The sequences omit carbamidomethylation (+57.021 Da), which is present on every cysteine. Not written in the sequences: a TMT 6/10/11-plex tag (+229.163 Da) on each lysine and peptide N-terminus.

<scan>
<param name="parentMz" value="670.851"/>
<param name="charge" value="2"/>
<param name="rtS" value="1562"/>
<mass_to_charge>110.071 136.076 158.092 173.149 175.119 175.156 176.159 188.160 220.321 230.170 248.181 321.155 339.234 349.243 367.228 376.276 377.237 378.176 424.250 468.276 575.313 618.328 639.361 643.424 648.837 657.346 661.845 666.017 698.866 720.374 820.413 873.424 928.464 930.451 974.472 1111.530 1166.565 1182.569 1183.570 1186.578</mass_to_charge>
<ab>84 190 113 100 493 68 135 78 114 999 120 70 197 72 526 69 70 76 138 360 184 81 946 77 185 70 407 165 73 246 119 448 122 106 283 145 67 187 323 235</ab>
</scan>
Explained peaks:
m/z 230.170: tag ion
m/z 367.228: b1
m/z 175.119: y1
m/z 873.424: y7
m/z 661.845: precursor-H2O²⁺
m/z 468.276: b2
m/z 974.472: y8
m/z 339.234: a1
m/z 136.076: Y immonium
m/z 158.092: y1-NH3
m/z 110.071: H immonium
m/z 378.176: y3-NH3
m/z 321.155: y2-NH3
Best hit: HTPFFSGYR (prob. 60%)

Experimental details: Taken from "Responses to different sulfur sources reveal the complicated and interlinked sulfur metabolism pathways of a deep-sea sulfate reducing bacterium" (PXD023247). Origin (species): Oceanidesulfovibrio marinus. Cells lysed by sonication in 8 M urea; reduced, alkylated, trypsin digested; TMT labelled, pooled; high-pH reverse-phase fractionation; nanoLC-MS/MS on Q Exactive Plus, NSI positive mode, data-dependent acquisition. Conditions of this sample: run type: fraction series; strain: CS1; material: cells. The digesting enzyme was trypsin. Acquisition details: instrument Q Exactive Plus, fragmentation HCD.